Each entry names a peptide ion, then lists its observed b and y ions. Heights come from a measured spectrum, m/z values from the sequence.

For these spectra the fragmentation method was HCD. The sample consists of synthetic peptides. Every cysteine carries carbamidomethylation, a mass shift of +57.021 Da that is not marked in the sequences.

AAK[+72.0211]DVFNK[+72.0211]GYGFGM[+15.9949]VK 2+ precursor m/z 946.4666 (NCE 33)
143.0815 / 11 [b2]
147.1128 / 24 [y1]
246.1812 / 13 [y2]
343.1976 / 100 [b3]
393.2166 / 9 [y3]
450.2381 / 47 [y4]
458.2245 / 73 [b4]
557.2930 / 22 [b5]
597.3065 / 20 [y5]
654.3279 / 58 [y6]
704.3614 / 8 [b6]
817.3913 / 21 [y7]
818.4043 / 14 [b7]
874.4128 / 80 [y8]
875.4294 / 36 [y14²⁺]
1018.5204 / 9 [b8]
1074.5288 / 31 [y9]
1075.5419 / 21 [b9]
1188.5718 / 34 [y10]
1335.6401 / 43 [y11]
1434.7086 / 13 [y12]
1549.7356 / 17 [y13]

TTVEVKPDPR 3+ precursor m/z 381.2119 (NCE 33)
175.1190 / 28 [y1]
203.1026 / 5 [b2]
242.6293 / 1 [y4²⁺]
272.1717 / 100 [y2]
484.2514 / 7 [y4]
484.2584 / 7 [b9²⁺]
612.3464 / 2 [y5]
711.4148 / 2 [y6]
840.4574 / 1 [y7]

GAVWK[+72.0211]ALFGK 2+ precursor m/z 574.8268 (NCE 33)
129.0659 / 19 [b2]
147.1128 / 29 [y1]
204.1343 / 55 [y2]
228.1343 / 20 [b3]
351.2027 / 57 [y3]
414.2136 / 11 [b4]
461.2633 / 37 [y7²⁺]
464.2867 / 26 [y4]
535.3239 / 70 [y5]
685.3668 / 8 [b6]
735.4399 / 87 [y6]
921.5193 / 100 [y7]
1020.5877 / 14 [y8]

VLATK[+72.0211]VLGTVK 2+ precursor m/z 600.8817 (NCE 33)
147.1128 / 15 [y1]
213.1598 / 44 [b2]
246.1812 / 5 [y2]
284.1969 / 9 [b3]
347.2289 / 5 [y3]
385.2445 / 2 [b4]
404.2504 / 23 [y4]
408.7631 / 5 [y7²⁺]
459.2870 / 10 [y8²⁺]
494.8055 / 2 [y9²⁺]
517.3344 / 24 [y5]
585.3607 / 4 [b5]
616.4028 / 30 [y6]
684.4291 / 1 [b6]
816.5189 / 23 [y7]
917.5666 / 30 [y8]
988.6037 / 100 [y9]
1101.6877 / 5 [y10]

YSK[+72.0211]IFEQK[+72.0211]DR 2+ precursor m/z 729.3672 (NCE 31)
175.1190 / 15 [y1]
251.1026 / 5 [b2]
290.1459 / 6 [y2]
447.7194 / 1 [y6²⁺]
451.2187 / 30 [b3]
490.2620 / 10 [y3]
504.2614 / 1 [y7²⁺]
564.3028 / 5 [b4]
604.3195 / 2 [y8²⁺]
618.3206 / 17 [y4]
647.8355 / 1 [y9²⁺]
711.3712 / 3 [b5]
747.3632 / 26 [y5]
894.4316 / 100 [y6]
968.4724 / 1 [b7]
1007.5156 / 51 [y7]
1207.6317 / 11 [y8]
1294.6637 / 3 [y9]

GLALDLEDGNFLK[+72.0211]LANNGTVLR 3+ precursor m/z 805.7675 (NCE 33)
171.1128 / 49 [b2]
175.1190 / 100 [y1]
242.1499 / 62 [b3]
288.2030 / 34 [y2]
470.2609 / 12 [b5]
545.3406 / 11 [y5]
583.3450 / 14 [b6]
659.3835 / 18 [y6]
773.4265 / 51 [y7]
844.4636 / 72 [y8]
957.5476 / 58 [y9]
1145.5474 / 14 [b11]
1157.6637 / 41 [y10]

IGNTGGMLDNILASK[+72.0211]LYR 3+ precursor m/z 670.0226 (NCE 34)
171.1128 / 3 [b2]
175.1190 / 15 [y1]
285.1557 / 4 [b3]
338.1823 / 18 [y2]
369.7109 / 4 [y5²⁺]
386.2034 / 3 [b4]
451.2664 / 16 [y3]
461.7715 / 2 [y7²⁺]
631.2868 / 6 [b7]
651.3824 / 12 [y4]
738.4145 / 48 [y5]
744.3709 / 3 [b8]
809.4516 / 100 [y6]
859.3978 / 9 [b9]
922.5356 / 76 [y7]
973.4407 / 25 [b10]
1035.6198 / 3 [y8]
1086.5248 / 15 [b11]
1264.6896 / 3 [y10]

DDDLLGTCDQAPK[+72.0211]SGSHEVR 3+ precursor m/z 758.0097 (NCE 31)
175.1190 / 28 [y1]
231.0612 / 20 [b2]
270.6481 / 1 [y4²⁺]
274.1874 / 12 [y2]
342.6748 / 1 [y6²⁺]
346.0881 / 100 [b3]
403.2299 / 7 [y3]
459.1722 / 35 [b4]
486.2489 / 6 [y8²⁺]
534.7753 / 26 [y9²⁺]
540.2889 / 7 [y4]
570.2938 / 4 [y10²⁺]
572.2562 / 3 [b5]
627.3209 / 4 [y5]
629.2777 / 6 [b6]
634.3231 / 4 [y11²⁺]
684.3423 / 8 [y6]
691.8366 / 4 [y12²⁺]
730.3254 / 6 [b7]
771.3744 / 13 [y7]
771.8519 / 2 [y13²⁺]
850.8865 / 5 [y15²⁺]
890.3560 / 1 [b8]
907.4285 / 1 [y16²⁺]
971.4905 / 2 [y8]
999.9209 / 1 [b18²⁺]
1005.3830 / 1 [b9]
1068.5432 / 62 [y9]
1139.5803 / 18 [y10]
1267.6389 / 3 [y11]
1382.6659 / 4 [y12]

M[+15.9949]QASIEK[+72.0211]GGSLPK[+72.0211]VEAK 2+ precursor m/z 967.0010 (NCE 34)
147.1128 / 67 [y1]
218.1499 / 13 [y2]
276.1013 / 62 [b2]
347.1384 / 50 [b3]
347.1925 / 19 [y3]
434.1704 / 14 [b4]
743.4298 / 100 [y6]
1057.5887 / 59 [y10]
1257.7048 / 33 [y11]
1386.7474 / 37 [y12]
1586.8635 / 18 [y14]